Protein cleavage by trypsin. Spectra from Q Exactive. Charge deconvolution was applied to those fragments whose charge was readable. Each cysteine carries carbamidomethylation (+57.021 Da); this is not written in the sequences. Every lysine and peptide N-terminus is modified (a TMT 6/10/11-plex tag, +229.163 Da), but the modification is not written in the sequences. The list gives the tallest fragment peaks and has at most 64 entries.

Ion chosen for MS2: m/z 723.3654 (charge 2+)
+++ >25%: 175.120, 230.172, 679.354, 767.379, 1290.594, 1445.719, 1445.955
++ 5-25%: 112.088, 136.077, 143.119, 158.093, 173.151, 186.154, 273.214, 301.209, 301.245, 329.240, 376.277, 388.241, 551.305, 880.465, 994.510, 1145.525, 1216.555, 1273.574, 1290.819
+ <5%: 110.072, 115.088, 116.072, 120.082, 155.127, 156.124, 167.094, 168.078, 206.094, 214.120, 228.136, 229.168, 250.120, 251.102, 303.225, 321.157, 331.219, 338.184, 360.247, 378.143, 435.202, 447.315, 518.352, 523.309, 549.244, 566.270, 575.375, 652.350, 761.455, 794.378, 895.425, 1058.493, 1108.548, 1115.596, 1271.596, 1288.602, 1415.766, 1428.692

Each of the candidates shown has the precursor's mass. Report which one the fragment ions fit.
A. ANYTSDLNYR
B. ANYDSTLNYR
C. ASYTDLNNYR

Option C, ASYTDLNNYR. Tally of matched b and y ions: 9 for A, 7 for B and 16 for C.

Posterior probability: 99%
Assignments:
mz,ion
175.12,y1
338.18,y2
566.27,y4
679.35,y5
794.38,y6
895.43,y7
1058.49,y8
1145.53,y9
301.21,b1
388.24,b2
551.31,b3
652.35,b4
767.38,b5
880.47,b6
994.51,b7
1108.55,b8
158.09,y1-NH3
321.16,y2-NH3
435.20,y3-NH3
549.24,y4-NH3
273.21,a1
360.25,a2
523.31,a3
1445.72,precursor
112.09,R-NH3 immonium
136.08,Y immonium
230.17,cleaved tag